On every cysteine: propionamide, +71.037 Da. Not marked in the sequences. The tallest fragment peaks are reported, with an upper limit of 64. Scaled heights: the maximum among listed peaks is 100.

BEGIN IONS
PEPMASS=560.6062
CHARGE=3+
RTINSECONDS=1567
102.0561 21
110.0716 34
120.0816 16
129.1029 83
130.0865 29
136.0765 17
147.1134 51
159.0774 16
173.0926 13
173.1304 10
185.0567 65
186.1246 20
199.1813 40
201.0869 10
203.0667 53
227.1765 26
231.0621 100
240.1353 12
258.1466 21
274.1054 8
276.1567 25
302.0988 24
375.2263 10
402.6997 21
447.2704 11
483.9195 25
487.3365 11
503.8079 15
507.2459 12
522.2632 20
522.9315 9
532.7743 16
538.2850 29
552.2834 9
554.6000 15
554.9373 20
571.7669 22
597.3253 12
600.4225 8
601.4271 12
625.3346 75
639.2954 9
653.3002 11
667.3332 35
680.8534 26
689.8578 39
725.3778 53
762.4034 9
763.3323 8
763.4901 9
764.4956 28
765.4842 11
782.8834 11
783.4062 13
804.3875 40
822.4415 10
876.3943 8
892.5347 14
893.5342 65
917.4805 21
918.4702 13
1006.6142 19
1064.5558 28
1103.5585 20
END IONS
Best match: DDAEGKFLHEYVEK - 99%
Modifications: none
Bonds covered: 12 of 13
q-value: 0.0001
Neutral mass: 1678.797 Da
Residues the ladder does not order: G5-K6
Labelled peaks: [(102.0561, "immonium E"), (110.0716, "immonium H"), (120.0816, "immonium F"), (129.1029, "y1-H2O"), (130.0865, "y1-NH3"), (136.0765, "immonium Y"), (147.1134, "y1"), (173.0926, "internal-AE-CO"), (186.1246, "internal-GK"), (201.0869, "internal-AE"), (203.0667, "a2"), (231.0621, "b2"), (258.1466, "y2-H2O"), (274.1054, "a3"), (276.1567, "y2"), (302.0988, "b3"), (375.2263, "y3"), (402.6997, "y6^2"), (483.9195, "y12^3"), (507.2459, "b9^2"), (522.2632, "y13^3"), (532.7743, "y8^2"), (538.2850, "y4"), (554.6000, "p-H2O^3"), (554.9373, "p-NH3^3"), (571.7669, "b10^2"), (625.3346, "y10^2"), (653.3002, "b11^2"), (667.3332, "y5"), (680.8534, "y11-H2O^2"), (689.8578, "y11^2"), (725.3778, "y12^2"), (763.3323, "b7"), (782.8834, "y13^2"), (804.3875, "y6"), (876.3943, "b8"), (917.4805, "y7"), (1064.5558, "y8")]
Apparently also in the isolation window: ILEYLAIRK [z=2] - b2 227.1765, y4 487.3365, y5 600.4225, y6 763.4901, y7 892.5347

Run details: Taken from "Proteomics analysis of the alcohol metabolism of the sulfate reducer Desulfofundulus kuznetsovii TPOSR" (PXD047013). Sampled organism(s): Desulfofundulus sp. TPOSR. Sample details: strain: TPOSR (DSM 110707); genome: GCF_011393055.1; material: cells; treatment: lactate (20 mM) as electron donor; time: mid-exponential phase. The proteins had been digested by trypsin. Acquisition: HCD on Orbitrap Exploris 480.